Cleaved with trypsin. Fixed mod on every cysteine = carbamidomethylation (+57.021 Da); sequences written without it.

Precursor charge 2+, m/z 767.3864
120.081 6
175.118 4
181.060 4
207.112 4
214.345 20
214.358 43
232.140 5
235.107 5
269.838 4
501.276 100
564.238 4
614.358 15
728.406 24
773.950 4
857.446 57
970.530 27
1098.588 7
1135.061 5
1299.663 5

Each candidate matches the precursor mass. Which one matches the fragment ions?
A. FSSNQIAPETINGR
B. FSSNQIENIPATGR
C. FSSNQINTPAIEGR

B

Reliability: 0.99
Interpreted peaks:
y1	175.118
y2	232.140
y5	501.276
y6	614.358
y7	728.406
y8	857.446
y9	970.530
y10	1098.588
y12	1299.663
b2	235.107
b5	564.238
a2	207.112
imm F	120.081